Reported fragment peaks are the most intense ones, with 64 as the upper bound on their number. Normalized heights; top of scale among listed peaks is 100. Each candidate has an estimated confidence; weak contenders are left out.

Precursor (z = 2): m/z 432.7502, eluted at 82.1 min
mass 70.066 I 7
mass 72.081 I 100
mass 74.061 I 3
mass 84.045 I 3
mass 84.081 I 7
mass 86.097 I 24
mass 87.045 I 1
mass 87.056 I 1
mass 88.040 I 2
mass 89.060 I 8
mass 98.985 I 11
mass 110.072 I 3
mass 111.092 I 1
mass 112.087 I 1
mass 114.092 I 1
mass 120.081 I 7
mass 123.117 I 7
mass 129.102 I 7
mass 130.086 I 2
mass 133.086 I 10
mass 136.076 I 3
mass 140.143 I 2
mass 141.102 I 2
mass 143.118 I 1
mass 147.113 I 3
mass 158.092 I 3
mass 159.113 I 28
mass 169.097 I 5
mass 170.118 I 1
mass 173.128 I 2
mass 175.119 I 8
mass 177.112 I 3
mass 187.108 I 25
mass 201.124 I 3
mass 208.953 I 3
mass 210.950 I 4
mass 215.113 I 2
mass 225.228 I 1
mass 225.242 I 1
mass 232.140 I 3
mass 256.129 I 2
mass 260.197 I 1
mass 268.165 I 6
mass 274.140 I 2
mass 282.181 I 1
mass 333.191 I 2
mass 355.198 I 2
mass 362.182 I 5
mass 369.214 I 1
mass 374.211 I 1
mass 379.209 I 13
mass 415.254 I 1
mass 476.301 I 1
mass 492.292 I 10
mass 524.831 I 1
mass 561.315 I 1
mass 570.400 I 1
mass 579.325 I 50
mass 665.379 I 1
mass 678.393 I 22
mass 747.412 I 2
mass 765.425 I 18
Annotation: 175.119 [y1]; 232.140 [y2]; 379.209 [y3]; 492.292 [y4]; 579.325 [y5]; 678.393 [y6]; 765.425 [y7]; 187.108 [b2]; 158.092 [y1-NH3]; 215.113 [y2-NH3]; 362.182 [y3-NH3]; 561.315 [y5-H2O]; 747.412 [y7-H2O]; 374.211 [y7-H2O^2]; 169.097 [b2-H2O]; 268.165 [b3-H2O]; 355.198 [b4-H2O]; 159.113 [a2]; 173.128 [SI-CO internal]; 201.124 [SI internal]; 256.129 [SVS-H2O internal]; 274.140 [SVS internal]; 72.081 [imm(V)]; 86.097 [imm(L/I)]; 112.087 [imm(R-NH3)]; 120.081 [imm(F)]
Candidates, best first:
1. VSVSIFGR (99%)
PTMs: none
Precursor error: -0.8 ppm
Share of listed intensity explained: 76%
Bonds covered: 7 of 7
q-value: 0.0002
Observed mass: 863.486 Da

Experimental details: Digestion was done with trypsin. Fragment spectra were generated by HCD and measured on Q Exactive HF.